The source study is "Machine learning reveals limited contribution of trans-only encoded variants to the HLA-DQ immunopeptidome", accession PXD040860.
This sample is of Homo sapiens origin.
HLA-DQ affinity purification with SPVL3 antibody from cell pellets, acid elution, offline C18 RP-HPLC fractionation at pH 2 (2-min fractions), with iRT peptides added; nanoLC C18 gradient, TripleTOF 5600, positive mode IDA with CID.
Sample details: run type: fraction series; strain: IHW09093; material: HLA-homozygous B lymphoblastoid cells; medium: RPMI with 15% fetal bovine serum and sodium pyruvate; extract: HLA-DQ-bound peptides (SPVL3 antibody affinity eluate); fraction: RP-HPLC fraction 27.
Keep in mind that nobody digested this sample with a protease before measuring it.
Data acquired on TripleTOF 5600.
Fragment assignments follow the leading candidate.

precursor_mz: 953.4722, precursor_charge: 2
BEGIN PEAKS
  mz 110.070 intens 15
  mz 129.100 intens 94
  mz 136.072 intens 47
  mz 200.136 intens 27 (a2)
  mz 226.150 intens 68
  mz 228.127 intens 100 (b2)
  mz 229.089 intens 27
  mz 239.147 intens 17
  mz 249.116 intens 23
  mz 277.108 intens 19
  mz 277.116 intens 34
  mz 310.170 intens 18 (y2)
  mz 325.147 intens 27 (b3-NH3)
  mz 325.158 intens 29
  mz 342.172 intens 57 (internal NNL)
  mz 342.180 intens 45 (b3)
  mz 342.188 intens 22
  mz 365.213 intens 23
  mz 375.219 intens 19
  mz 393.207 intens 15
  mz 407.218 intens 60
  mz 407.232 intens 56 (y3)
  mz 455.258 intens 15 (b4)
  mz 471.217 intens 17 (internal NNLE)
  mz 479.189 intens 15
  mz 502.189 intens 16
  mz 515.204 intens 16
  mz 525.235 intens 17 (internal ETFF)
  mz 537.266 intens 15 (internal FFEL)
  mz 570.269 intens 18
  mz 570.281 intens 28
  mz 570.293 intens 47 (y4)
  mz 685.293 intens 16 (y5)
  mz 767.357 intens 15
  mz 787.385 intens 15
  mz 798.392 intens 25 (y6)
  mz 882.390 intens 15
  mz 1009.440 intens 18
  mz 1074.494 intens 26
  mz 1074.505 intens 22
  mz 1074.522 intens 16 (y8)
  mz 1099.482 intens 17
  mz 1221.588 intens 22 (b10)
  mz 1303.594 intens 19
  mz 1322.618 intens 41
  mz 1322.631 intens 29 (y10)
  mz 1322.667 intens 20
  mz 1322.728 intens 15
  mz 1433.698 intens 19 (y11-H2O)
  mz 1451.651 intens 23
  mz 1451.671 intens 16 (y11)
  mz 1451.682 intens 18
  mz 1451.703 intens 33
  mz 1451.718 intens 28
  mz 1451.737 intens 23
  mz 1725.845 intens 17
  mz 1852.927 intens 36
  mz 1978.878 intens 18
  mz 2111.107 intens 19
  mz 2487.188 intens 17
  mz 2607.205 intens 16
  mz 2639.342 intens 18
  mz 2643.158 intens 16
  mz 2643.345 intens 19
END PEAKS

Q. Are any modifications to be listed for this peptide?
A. No modification to report.

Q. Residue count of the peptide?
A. Number of residues: 15.

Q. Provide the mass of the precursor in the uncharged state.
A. 1904.930 Da; that is (m/z − 1.00728) times 2.

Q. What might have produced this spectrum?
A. {"INNLETFFELDYPKY": 0.99}

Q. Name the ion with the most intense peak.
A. The m/z 228.127 peak is b2, meaning the first 2 residues (IN), charge 1+.

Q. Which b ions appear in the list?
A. b2, b3, b4 and b10.